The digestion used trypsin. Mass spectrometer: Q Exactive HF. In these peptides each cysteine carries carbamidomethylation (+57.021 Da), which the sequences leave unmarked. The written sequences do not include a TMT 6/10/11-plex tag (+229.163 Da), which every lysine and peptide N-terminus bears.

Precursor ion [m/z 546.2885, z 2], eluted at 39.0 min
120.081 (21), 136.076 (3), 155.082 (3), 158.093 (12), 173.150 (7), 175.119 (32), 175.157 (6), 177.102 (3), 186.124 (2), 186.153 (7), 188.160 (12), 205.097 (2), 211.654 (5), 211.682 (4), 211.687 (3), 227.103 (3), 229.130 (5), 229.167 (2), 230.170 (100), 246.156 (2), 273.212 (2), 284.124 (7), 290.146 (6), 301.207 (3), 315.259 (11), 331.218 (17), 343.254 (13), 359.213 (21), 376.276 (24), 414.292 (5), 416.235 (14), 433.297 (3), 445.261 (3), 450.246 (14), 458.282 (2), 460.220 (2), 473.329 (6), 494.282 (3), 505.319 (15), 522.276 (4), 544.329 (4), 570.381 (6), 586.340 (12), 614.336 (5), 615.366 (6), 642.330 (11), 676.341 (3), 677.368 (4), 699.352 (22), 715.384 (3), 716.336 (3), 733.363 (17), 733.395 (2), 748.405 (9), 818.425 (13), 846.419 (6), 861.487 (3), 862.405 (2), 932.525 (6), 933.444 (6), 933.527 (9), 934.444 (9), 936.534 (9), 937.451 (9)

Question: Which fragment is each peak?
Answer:
120.081 immonium F
158.093 y1-NH3
175.119 y1
229.130 y2-NH3
230.170 cleaved tag
246.156 y2
284.124 int(GPE)
290.146 y5++
331.218 a1
359.213 b1
416.235 b2
450.246 y4
614.336 a4
642.330 b4
676.341 y6
699.352 b5
716.336 y7-NH3
733.363 y7
818.425 a6
846.419 b6

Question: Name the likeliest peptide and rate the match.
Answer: EGPEGFAR, 99%

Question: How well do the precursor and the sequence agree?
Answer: With a calculated m/z of 546.2878, the error comes to +1.3 ppm.

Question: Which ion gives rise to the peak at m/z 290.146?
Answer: m/z 290.146 represents y5++, namely the last 5 residues (EGFAR), charge 2+.